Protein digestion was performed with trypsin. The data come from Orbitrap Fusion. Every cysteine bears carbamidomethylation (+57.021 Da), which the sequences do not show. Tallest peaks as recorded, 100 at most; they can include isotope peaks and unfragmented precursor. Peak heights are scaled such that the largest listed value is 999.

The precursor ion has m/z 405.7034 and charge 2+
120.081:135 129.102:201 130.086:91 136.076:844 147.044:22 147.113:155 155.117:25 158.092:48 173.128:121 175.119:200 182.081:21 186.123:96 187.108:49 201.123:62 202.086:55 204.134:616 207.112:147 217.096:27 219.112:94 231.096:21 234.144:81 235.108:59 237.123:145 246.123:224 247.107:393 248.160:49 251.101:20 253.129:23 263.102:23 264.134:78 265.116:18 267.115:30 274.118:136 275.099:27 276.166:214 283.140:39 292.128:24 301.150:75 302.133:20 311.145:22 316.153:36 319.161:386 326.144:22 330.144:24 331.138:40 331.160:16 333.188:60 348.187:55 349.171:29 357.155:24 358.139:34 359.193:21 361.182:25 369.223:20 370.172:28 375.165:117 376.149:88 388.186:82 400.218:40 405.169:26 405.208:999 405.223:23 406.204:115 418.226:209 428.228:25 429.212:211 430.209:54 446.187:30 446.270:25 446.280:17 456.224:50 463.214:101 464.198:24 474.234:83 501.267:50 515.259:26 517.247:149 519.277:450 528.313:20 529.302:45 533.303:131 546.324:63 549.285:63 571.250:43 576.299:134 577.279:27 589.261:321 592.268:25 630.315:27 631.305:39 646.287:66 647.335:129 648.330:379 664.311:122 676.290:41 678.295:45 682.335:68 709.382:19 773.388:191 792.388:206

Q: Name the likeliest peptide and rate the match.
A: YAIDNSK
Match probability: 98%
Other candidates: none close

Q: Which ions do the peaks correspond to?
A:
  147.113 y(1)
  234.144 y(2)
  576.299 y(5)
  647.335 y(6)
  235.108 b(2)
  348.187 b(3)
  463.214 b(4)
  129.102 y(1)-H2O
  130.086 y(1)-NH3
  331.160 y(3)-NH3
  446.187 y(4)-NH3
  630.315 y(6)-NH3
  217.096 b(2)-H2O
  646.287 b(6)-H2O
  207.112 a(2)
  136.076 immonium Y

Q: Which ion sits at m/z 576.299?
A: Ion y(5) is the peak at m/z 576.299: the last 5 residues (IDNSK), charge 1+.